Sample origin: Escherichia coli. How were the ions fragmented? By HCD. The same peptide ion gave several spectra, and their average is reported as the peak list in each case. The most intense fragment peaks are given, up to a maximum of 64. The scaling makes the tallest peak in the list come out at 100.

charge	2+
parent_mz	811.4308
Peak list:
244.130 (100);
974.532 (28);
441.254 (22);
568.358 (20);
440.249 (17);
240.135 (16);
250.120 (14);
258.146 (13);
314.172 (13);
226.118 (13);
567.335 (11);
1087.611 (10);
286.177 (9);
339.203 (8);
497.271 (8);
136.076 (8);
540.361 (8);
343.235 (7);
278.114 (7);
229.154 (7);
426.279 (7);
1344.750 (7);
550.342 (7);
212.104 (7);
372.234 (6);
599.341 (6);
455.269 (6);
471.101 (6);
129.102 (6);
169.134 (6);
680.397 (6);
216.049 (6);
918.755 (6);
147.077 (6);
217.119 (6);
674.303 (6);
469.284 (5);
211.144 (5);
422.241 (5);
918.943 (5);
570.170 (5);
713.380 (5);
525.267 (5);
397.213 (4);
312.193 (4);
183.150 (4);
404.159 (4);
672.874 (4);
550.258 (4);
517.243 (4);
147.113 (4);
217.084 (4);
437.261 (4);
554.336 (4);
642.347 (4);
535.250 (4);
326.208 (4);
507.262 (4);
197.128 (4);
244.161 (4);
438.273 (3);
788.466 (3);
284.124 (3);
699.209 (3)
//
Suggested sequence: NYGSLIGEATAERIK
Conf.: probable
Molecular formula: C70H116N20O24 | Intensity explained: 20% | Cleavages seen: 5 of 14 | Residues the ladder does not order: N1-Y2, G3-L5, G7-E8, A9-I14
Fragment ions:
129.102 → y1-H2O
136.076 → immonium Y
147.113 → y1
250.120 → a2
278.114 → b2
404.159 → b4-H2O
507.262 → a5
517.243 → b5-H2O
535.250 → b5
599.341 → y5-NH3
672.874 → y13²⁺
788.466 → y7
974.532 → y9
1087.611 → y10
1344.750 → y13